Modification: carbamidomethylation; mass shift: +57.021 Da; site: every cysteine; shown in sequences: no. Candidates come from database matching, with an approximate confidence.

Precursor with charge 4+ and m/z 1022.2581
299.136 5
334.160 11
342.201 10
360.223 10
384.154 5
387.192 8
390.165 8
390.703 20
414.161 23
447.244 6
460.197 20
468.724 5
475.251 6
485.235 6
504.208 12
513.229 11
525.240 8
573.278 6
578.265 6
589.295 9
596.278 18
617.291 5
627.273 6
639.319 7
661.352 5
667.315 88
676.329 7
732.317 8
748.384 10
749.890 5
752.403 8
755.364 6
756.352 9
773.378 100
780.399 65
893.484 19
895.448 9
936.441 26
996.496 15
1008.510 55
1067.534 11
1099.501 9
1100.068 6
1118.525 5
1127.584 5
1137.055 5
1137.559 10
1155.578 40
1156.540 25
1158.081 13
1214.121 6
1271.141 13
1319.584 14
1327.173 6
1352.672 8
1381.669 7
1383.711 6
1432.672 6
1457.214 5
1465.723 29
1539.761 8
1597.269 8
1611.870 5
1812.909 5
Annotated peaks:
ion	m/z
b7+	667.315
b8+	780.399
b10+	1008.510
b8++	390.703
b9+	893.484
b6+	596.278
internal PEYN	504.208
b7++	334.160
internal IID	342.201
y27++	1597.269
b5+	525.240
internal PEY	390.165
a8+	752.403
a7+	639.319
b6-H2O+	578.265
b9++	447.244
internal PSN	299.136
internal PEYNL	617.291
Possible identities:
1) HVSNSAAIIDLPEYNLNMVRAGIMLYGFYPSNEVCK - 0.60
Measured neutral mass: 4085.003 Da

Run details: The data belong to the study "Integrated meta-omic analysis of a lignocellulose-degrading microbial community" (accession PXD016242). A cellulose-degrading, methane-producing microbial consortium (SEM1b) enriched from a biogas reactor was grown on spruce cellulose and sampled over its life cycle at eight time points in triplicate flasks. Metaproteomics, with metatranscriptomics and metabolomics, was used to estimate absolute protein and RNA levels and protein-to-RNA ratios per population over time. Digested with trypsin. The instrument was Q Exactive, and the fragmentation method was HCD.